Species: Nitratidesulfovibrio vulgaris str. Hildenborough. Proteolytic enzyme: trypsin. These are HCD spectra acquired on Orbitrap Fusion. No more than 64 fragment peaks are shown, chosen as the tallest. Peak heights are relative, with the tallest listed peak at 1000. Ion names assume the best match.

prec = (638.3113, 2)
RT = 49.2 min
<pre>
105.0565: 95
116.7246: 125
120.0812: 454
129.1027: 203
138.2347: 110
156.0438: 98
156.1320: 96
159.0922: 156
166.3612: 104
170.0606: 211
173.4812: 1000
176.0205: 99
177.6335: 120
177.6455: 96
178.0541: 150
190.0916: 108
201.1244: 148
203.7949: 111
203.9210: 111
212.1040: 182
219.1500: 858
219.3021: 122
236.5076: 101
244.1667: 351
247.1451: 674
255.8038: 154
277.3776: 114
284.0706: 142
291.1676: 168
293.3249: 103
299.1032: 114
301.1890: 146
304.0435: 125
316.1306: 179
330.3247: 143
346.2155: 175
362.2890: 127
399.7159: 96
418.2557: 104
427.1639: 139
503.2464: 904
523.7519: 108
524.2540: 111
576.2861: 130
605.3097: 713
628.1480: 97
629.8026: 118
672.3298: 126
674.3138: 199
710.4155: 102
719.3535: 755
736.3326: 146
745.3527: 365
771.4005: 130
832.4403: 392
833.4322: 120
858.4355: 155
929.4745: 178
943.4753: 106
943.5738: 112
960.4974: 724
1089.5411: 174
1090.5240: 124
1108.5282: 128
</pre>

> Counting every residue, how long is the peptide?
10 residues.

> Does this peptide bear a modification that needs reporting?
The answer is no.

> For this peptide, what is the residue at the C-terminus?
R, that is, arginine.

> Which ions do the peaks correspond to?
- y5, 605.3097
- y6 +N, 719.3535
- y7 +I, 832.4403
- y8 +Q, 960.4974
- y9 +E, 1089.5411
- b2 +WE, 316.1306
- y8-NH3, 943.4753
- b3-NH3, 427.1639
- prec-NH3++, 629.8026
- imm. W, 159.0922

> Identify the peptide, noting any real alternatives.
WEQINPTTMR
Assignment confidence: very high

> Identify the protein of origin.
Oligopeptide/dipeptide ABC transporter, periplasmic oligopeptide/dipeptide-binding protein (DVU_0169, Q72FP4), residues 79 to 88.

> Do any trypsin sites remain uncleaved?
Count: 0.